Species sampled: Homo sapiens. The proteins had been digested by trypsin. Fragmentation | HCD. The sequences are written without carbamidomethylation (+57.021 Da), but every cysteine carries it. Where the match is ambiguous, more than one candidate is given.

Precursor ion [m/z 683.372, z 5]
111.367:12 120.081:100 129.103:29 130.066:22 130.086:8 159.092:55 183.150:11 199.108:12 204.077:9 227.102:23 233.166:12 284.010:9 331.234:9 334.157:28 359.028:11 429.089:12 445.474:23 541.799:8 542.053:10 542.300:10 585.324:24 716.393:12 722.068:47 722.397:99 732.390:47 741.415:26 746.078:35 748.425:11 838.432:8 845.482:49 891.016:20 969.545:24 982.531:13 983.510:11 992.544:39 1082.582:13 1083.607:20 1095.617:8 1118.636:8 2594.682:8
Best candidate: KEDLVFIFWAPESAPLKSKMIYASSKDAIK
Confidence in the match: strong
Formula: C160H250N36O44S
Theoretical neutral mass: 3411.8152 Da
Cleavages seen: 10 of 29
Ion assignments:
y3 331.234
y7 748.425
y9 982.531
y10 1095.617
y18^2+ 969.545
y20^2+ 1082.582
y20^3+ 722.068
b5 585.324
b6 732.390
b7 845.482
b8 992.544
y1-18 129.103
y1-17 130.086
int. PE-28 199.108
int. PE 227.102
int. FW 334.157
imm(F) 120.081
imm(W) 159.092
y20^3+ isotope 722.397